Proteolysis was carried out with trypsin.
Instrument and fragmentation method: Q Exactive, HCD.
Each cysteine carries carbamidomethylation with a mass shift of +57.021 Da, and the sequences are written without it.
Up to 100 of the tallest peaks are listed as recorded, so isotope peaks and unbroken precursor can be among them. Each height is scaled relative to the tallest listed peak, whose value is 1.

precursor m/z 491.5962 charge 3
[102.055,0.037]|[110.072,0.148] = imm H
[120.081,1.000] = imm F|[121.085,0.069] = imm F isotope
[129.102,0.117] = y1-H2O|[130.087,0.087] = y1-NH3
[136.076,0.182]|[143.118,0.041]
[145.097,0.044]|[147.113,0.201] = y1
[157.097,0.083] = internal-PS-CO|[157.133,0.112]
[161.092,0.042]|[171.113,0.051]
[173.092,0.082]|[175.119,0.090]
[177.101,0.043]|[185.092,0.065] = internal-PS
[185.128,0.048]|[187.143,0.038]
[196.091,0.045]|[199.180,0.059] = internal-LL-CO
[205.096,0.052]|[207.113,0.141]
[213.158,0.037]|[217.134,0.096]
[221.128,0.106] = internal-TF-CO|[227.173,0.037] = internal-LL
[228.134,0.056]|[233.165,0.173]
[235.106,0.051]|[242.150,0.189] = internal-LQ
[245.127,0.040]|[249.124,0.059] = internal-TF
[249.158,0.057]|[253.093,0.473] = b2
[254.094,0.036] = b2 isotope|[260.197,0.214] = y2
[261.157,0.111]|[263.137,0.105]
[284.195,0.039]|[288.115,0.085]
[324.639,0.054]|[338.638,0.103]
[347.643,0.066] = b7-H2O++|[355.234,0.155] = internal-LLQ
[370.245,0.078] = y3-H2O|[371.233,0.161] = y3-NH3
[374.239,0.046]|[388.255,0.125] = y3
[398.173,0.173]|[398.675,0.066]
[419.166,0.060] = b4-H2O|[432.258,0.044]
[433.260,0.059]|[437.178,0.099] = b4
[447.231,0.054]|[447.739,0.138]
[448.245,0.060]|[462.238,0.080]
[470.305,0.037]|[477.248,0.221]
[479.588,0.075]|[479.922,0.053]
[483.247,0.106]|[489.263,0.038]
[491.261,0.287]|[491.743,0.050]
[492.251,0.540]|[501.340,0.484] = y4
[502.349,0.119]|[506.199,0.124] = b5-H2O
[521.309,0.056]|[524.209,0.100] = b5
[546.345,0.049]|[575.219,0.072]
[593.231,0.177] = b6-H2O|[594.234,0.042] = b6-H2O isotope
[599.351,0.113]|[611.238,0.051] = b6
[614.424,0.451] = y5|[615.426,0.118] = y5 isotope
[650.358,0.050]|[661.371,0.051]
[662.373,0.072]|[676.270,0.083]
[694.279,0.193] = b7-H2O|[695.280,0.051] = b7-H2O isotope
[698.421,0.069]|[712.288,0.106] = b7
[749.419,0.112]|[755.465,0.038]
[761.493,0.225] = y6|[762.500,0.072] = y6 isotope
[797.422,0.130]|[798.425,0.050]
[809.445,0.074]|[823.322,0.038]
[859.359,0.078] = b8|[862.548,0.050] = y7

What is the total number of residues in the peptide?
It contains 13 residues.

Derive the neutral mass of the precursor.
First m/z − 1.00728, then × 3: 1471.767 Da.

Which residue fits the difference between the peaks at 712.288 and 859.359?
Between the peaks lies a gap of 147.071, matching phenylalanine (F), for which the residue mass is 147.068.

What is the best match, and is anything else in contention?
{"HDPSSSTFLLQIK": "very strong"}

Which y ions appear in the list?
y1, y2, y3, y4, y5, y6 and y7.

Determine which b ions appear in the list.
b2, b4, b5, b6, b7 and b8.